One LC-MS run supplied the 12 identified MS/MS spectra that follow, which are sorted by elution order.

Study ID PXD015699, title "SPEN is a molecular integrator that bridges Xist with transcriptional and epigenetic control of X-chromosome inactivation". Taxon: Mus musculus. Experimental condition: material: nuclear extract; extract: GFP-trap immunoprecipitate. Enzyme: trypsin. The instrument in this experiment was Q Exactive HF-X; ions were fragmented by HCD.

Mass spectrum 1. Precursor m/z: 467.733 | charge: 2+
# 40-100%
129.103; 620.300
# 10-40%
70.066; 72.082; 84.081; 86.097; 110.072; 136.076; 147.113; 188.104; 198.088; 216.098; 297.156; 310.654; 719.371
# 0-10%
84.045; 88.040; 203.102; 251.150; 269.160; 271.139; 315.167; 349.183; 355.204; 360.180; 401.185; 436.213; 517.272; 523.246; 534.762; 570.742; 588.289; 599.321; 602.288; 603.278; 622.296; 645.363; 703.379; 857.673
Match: NTVPSSSSR
Probability: 99%
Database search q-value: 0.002
Residues the ladder does not order: N1-T2, S7-R9
Matched peaks: [(70.07, "imm. P"), (72.08, "imm. V"), (188.10, "a2"), (198.09, "b2-H2O"), (216.10, "b2"), (297.16, "b3-H2O"), (310.65, "y6++"), (315.17, "b3"), (349.18, "y3"), (436.21, "y4"), (523.25, "y5"), (602.29, "y6-H2O"), (603.28, "y6-NH3"), (620.30, "y6"), (719.37, "y7")]

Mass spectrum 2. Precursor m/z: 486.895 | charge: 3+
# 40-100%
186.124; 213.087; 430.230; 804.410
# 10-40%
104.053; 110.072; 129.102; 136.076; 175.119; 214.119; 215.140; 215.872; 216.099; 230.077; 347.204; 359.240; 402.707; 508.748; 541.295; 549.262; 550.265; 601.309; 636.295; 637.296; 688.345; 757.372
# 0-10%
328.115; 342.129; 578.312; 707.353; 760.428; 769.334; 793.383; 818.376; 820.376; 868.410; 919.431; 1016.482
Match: NVGGDPDPEDTKSK
Probability: 90%
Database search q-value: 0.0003
Residues the ladder does not order: N1-V2, G3-D5, D10-K14
Matched peaks: [(129.10, "y1-H2O"), (186.12, "a2"), (214.12, "b2"), (230.08, "int. GGD"), (328.12, "int. DPD"), (342.13, "int. DPE"), (402.71, "y7++"), (508.75, "y9++"), (578.31, "y5"), (707.35, "y6"), (804.41, "y7"), (919.43, "y8"), (1016.48, "y9")]

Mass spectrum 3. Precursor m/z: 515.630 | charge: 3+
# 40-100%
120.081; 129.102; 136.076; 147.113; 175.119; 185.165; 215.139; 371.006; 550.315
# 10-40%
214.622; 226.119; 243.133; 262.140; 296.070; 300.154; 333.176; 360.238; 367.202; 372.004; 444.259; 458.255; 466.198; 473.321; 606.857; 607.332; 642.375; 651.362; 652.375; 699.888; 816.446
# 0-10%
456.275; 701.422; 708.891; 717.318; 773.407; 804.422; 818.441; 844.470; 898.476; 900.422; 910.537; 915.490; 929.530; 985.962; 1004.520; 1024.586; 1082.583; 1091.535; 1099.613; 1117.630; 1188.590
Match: RRDISSSLIALADK
Probability: 90%
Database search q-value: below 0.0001
Residues the ladder does not order: R1-D3, I4-L8, I9-A10
Matched peaks: [(129.10, "y1-H2O"), (147.11, "y1"), (214.62, "b3++"), (262.14, "y2"), (300.15, "int. LAD"), (333.18, "y3"), (458.26, "b8++"), (550.32, "b10++"), (606.86, "b11++"), (642.38, "b12++"), (699.89, "b13++"), (898.48, "b8-NH3"), (1099.61, "b10")]

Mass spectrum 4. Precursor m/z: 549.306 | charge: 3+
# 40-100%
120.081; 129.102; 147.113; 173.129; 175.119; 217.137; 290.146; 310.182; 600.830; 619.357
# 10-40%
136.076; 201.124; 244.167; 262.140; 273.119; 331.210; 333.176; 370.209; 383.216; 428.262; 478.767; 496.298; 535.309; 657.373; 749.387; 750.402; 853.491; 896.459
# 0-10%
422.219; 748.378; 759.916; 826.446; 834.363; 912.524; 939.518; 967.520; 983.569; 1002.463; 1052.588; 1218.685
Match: RRDISNTLIMLADK
Probability: 99%
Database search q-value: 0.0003
Residues the ladder does not order: R1-D3, I4-L8
Matched peaks: [(129.10, "y1-H2O"), (147.11, "y1"), (262.14, "y2"), (333.18, "y3"), (478.77, "b8++"), (535.31, "b9++"), (600.83, "b10++"), (657.37, "b11++"), (750.40, "b13++"), (1052.59, "b9-NH3"), (1218.69, "y11")]

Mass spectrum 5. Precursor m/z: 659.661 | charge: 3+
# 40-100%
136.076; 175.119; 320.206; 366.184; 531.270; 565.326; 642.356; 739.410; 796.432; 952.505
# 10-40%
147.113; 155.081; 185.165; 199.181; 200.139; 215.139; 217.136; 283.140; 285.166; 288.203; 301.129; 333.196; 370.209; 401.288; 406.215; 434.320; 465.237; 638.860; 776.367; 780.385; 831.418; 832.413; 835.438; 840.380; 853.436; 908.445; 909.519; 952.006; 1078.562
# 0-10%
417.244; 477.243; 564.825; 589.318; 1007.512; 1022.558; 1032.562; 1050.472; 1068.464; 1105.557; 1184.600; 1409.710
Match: GMQGPPPQGSMLGPPQELR
Probability: 99%
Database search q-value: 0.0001
Residues the ladder does not order: G1-P6, P7-Q8, G9-M11, P15-Q16
Matched peaks: [(175.12, "y1"), (283.14, "int. QGP"), (288.20, "y2"), (370.21, "y6++"), (417.24, "y3"), (477.24, "int. PPPQG"), (642.36, "y5"), (739.41, "y6"), (796.43, "y7"), (909.52, "y8"), (1022.56, "y9-H2O"), (1068.46, "b11"), (1184.60, "y11"), (1409.71, "y13")]

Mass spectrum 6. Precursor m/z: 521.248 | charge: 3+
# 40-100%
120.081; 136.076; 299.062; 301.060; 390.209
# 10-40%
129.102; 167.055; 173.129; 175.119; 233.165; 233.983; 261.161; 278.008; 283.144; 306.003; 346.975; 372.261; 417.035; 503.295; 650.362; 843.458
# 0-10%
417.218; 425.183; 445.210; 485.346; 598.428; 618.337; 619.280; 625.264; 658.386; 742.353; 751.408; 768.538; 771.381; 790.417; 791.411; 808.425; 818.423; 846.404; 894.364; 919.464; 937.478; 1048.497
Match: YFNAEEGTFLSQR
Probability: 99%
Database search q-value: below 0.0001
Residues the ladder does not order: Y1-N3, A4-E5, S11-Q12
Matched peaks: [(120.08, "imm. F"), (136.08, "imm. Y"), (175.12, "y1"), (233.17, "int. FL-CO"), (261.16, "int. FL"), (283.14, "a2"), (390.21, "y3"), (425.18, "b3"), (503.30, "y4"), (625.26, "b5"), (650.36, "y5"), (751.41, "y6"), (790.42, "y7-H2O"), (791.41, "y7-NH3"), (808.43, "y7"), (894.36, "b8-H2O"), (919.46, "y8-H2O"), (937.48, "y8"), (1048.50, "y9-H2O")]

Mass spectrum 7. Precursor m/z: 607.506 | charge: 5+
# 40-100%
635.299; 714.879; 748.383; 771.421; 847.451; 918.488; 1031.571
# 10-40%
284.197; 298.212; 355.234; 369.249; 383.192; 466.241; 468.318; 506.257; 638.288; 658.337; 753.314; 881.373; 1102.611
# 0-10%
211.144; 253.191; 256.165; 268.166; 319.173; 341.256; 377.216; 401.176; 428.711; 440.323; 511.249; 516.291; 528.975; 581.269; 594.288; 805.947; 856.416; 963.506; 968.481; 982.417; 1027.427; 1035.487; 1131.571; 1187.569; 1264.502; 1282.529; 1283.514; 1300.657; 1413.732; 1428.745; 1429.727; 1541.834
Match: KEKEVIMRADDLLPLGDQTQDGDFGSR
Probability: 90%
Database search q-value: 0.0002
Residues the ladder does not order: K1-D11, P14-L15, G16-Q18, G25-R27
Matched peaks: [(268.17, "int. PLG"), (319.17, "y3"), (383.19, "int. PLGD"), (466.24, "y4"), (511.25, "int. PLGDQ"), (581.27, "y5"), (638.29, "y6"), (658.34, "b11++"), (714.88, "b12++"), (753.31, "y7"), (771.42, "b13++"), (881.37, "y8"), (982.42, "y9"), (1282.53, "y12"), (1428.75, "b12"), (1541.83, "b13")]
Further peaks fit a co-eluting peptide: IAIAVLEETTR (2+, m/z 608.35): b3 298.21, b4 369.25, y3 377.22, b5 468.32, y4 506.26, y5 635.30, y6 748.38, y7 847.45, y8 918.49, y9 1031.57, y10 1102.61

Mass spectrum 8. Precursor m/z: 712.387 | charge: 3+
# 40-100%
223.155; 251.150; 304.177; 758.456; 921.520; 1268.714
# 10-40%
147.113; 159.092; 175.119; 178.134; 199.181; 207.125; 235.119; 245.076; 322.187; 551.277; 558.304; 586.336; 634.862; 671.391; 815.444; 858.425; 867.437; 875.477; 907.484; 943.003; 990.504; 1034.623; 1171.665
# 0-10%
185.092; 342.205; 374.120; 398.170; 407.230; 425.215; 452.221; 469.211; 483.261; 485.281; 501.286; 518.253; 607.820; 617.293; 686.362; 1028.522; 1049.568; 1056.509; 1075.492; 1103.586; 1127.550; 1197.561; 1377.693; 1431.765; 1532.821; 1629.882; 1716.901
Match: HLAPSPTYPHLYPPYLIR
Probability: 99%
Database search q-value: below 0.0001
Residues the ladder does not order: H1-L2, P13-I17
Matched peaks: [(175.12, "y1"), (185.09, "int. PS"), (207.13, "int. PH-CO"), (223.16, "a2"), (235.12, "int. PH"), (251.15, "b2"), (304.18, "b3-H2O"), (322.19, "b3"), (425.22, "b8-H2O++"), (551.28, "b10++"), (586.34, "y9++"), (607.82, "b11++"), (634.86, "y10++"), (686.36, "b7-H2O"), (758.46, "y6"), (815.44, "y13++"), (867.44, "b8"), (907.48, "y15++"), (921.52, "y7"), (943.00, "y16++"), (1171.67, "y9"), (1268.71, "y10"), (1377.69, "b12"), (1431.77, "y11"), (1532.82, "y12"), (1629.88, "y13"), (1716.90, "y14")]
Further peaks fit a co-eluting peptide: KFKENDASNIDGFLGPWAK (3+, m/z 713.03): y1 147.11, y5 558.30, y6 671.39, y8 875.48, y9 990.50, y10 1103.59

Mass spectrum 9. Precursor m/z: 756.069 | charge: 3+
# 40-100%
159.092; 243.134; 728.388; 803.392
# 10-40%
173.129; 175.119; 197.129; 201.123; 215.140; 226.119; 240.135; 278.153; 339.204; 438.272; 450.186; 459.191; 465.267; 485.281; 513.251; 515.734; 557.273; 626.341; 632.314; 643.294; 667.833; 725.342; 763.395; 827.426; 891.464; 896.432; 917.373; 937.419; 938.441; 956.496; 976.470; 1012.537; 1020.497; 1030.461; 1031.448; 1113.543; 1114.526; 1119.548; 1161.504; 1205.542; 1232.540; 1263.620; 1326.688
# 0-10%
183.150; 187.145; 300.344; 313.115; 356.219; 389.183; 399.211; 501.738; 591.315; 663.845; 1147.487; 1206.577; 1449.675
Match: IEIEKLQWLHQQELAEMK
Probability: 90%
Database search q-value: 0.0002
Residues the ladder does not order: I1-E2, L6-L9, Q11-E13, L14-E16, M17-K18
Matched peaks: [(159.09, "imm. W"), (215.14, "a2"), (243.13, "b2"), (278.15, "y2"), (356.22, "b3"), (389.18, "y3-H2O"), (557.27, "y9++"), (591.32, "y5"), (827.43, "y13++"), (891.46, "y14++"), (976.47, "y8"), (1012.54, "y16++"), (1113.54, "y9")]
Further peaks fit a co-eluting peptide: QQREEMDLMAWGVDAGSVEQHINSHR (4+, m/z 756.60): y1 175.12, y3 399.21, y4 513.25, y5 626.34, y6 763.40, b7 917.37, y8 1020.50, b8 1030.46, b9 1161.50, b10 1232.54, y11 1263.62, y13 1449.68

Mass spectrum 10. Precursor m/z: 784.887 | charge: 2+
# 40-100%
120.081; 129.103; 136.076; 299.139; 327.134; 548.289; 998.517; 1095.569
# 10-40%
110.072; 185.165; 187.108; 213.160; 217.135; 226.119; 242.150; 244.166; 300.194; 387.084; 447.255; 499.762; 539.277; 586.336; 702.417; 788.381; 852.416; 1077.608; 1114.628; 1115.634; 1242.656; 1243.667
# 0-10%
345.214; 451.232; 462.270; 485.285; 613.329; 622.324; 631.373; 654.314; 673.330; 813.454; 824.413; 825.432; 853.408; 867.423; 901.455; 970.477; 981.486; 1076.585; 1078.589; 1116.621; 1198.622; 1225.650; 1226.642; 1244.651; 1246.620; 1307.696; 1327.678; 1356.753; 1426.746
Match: YYFPPIANEETPK
Probability: 99%
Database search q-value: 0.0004
Residues the ladder does not order: A7-E10, P12-K13
Matched peaks: [(120.08, "imm. F"), (129.10, "y1-H2O"), (136.08, "imm. Y"), (244.17, "y2"), (299.14, "a2"), (327.13, "b2"), (345.21, "y3"), (451.23, "y8++"), (499.76, "y9++"), (548.29, "y10++"), (622.32, "int. PPIANE"), (654.31, "int. PIANEE"), (788.38, "y7"), (901.46, "y8"), (981.49, "y9-NH3"), (998.52, "y9"), (1095.57, "y10")]

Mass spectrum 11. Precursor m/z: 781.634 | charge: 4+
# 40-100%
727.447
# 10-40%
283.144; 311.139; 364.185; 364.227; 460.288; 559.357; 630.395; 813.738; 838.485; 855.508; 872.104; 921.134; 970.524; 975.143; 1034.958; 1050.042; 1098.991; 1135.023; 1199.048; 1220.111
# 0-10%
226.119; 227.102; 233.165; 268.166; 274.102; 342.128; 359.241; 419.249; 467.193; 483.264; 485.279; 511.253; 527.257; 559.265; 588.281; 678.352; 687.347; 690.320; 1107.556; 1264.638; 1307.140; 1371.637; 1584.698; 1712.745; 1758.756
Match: SIYFSSPEDHSGRLGPEFFDQPAVTLAR
Probability: 90%
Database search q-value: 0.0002
Residues the ladder does not order: S1-I2, P7-F19, L26-R28
Matched peaks: [(226.12, "int. QP"), (227.10, "int. PE"), (268.17, "int. LGP"), (283.14, "int. YF-CO"), (311.14, "int. YF"), (342.13, "int. PED"), (359.24, "y3"), (364.19, "b3"), (364.23, "y7++"), (419.25, "y8-H2O++"), (460.29, "y4"), (483.26, "a4"), (511.25, "b4"), (559.36, "y5"), (630.40, "y6"), (727.45, "y7"), (813.74, "y22+++"), (838.49, "y8-NH3"), (855.51, "y8"), (970.52, "y9"), (975.14, "y26+++"), (1135.02, "b20++"), (1199.05, "b21++"), (1220.11, "y22++"), (1307.14, "y24++")]

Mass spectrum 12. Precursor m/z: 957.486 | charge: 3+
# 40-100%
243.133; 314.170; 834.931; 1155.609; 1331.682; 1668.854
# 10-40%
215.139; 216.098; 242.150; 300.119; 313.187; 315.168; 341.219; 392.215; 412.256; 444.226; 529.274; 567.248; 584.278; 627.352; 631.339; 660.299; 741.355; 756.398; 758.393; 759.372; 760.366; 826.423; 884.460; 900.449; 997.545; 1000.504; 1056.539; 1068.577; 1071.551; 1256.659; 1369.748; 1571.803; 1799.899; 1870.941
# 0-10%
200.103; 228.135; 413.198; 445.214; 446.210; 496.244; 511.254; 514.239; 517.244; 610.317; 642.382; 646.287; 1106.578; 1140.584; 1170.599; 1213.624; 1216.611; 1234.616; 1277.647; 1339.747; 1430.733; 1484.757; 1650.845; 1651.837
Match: LEAMSQVIQAMPSDLTSAIQNIHSASK
Probability: 99%
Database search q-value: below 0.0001
Residues the ladder does not order: L1-E2, S5-Q6, I8-Q9, N21-I22, S24-K27
Matched peaks: [(200.10, "int. QA"), (215.14, "a2"), (216.10, "int. SQ"), (228.14, "int. QV"), (242.15, "int. IQ"), (243.13, "b2"), (300.12, "int. PSD"), (313.19, "int. IQA"), (314.17, "b3"), (315.17, "int. SQV"), (341.22, "int. QVI"), (392.22, "y4"), (412.26, "int. VIQA"), (444.23, "int. IQAM"), (445.21, "b4"), (446.21, "int. MSQV"), (514.24, "b5-H2O"), (529.27, "y5"), (660.30, "b6"), (741.36, "b7-H2O"), (756.40, "y7"), (759.37, "b7"), (826.42, "y16-NH3++"), (834.93, "y16++"), (884.46, "y8"), (900.45, "y17++"), (997.55, "y9"), (1000.50, "b9"), (1056.54, "y20++"), (1068.58, "y10"), (1071.55, "b10"), (1155.61, "y11"), (1213.62, "y23++"), (1256.66, "y12"), (1369.75, "y13"), (1484.76, "y14"), (1571.80, "y15"), (1650.85, "y16-H2O"), (1651.84, "y16-NH3"), (1668.85, "y16"), (1799.90, "y17"), (1870.94, "y18")]